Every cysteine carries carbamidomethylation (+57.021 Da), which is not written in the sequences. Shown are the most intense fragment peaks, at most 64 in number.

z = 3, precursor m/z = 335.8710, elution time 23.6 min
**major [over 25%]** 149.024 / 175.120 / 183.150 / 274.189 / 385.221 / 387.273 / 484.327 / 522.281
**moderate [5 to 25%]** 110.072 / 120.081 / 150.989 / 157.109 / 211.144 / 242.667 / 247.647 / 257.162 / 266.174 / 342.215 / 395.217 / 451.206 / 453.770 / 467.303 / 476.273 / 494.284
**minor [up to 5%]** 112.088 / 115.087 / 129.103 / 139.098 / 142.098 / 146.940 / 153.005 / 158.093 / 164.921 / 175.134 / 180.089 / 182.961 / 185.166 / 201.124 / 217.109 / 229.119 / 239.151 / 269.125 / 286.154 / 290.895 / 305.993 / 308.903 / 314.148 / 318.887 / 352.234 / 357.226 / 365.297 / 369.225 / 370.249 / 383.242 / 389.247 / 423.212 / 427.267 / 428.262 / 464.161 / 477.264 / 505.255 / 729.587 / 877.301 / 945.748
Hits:
  VERHPLVR: high
Elemental formula: C44H76N16O11
Monoisotopic mass: 1004.5879 Da
Explained intensity: 71%
Bond coverage: 7 of 7
Protein: Kelch-like protein 40 (KLHL40, Q2TBA0)
Protein positions: 238-245
Observed mass: 1004.591 Da
Residues whose order the peaks leave open: none
Annotated peaks:
387.273: y3
274.189: y2
484.327: y4
385.221: b3
175.120: y1
522.281: b4
183.150: internal-PL-CO
242.667: y4²⁺
211.144: internal-PL
494.284: a4
110.072: immonium H
257.162: y2-NH3
453.770: y7²⁺
467.303: y4-NH3
157.109: y1-H2O
286.154: internal-ER
357.226: a3
505.255: b4-NH3
112.088: immonium R-NH3
370.249: y3-NH3
201.124: a2
389.247: y6²⁺
229.119: b2
158.093: y1-NH3
423.212: internal-ERH

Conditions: This sample is of Homo sapiens origin. Digested with trypsin. Fragment ions were generated by HCD.